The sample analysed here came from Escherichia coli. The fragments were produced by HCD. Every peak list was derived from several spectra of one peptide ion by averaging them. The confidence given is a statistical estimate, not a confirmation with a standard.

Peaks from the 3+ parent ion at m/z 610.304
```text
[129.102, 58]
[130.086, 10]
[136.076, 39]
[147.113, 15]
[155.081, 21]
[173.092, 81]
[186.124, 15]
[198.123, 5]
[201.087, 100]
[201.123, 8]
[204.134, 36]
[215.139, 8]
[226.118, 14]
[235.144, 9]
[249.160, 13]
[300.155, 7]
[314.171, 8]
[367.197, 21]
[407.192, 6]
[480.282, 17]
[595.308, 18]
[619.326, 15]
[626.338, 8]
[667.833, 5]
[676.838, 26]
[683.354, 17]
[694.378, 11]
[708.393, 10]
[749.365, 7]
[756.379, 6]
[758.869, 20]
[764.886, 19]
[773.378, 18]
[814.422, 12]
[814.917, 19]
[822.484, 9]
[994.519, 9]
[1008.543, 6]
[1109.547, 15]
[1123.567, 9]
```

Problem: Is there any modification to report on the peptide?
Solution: Affirmative: deamidation on N5 and deamidation on N9.

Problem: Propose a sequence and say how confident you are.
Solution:
1) AEIYN(+0.98)KDGN(+0.98)KVDLYGK	0.99

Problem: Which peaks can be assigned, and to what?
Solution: 129.102 (y1-H2O), 130.086 (y1-NH3), 136.076 (Y immonium), 147.113 (y1), 173.092 (a2), 186.124 (y2-H2O), 201.087 (b2), 204.134 (y2), 314.171 (b3), 367.197 (y3), 407.192 (YN(+0.98)K internal), 480.282 (y4), 595.308 (y5), 619.326 (y11^2), 667.833 (y12-H2O^2), 676.838 (y12^2), 694.378 (y6), 749.365 (y13-H2O^2), 814.917 (y14^2), 994.519 (y9), 1109.547 (y10)

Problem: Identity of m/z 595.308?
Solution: The peak at m/z 595.308 belongs to y5, i.e. the last 5 residues (DLYGK), charge 1+.

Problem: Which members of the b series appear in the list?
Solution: b2 and b3.

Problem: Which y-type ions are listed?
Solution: y1, y2, y3, y4, y5, y6, y9, y10, y11, y12 and y14.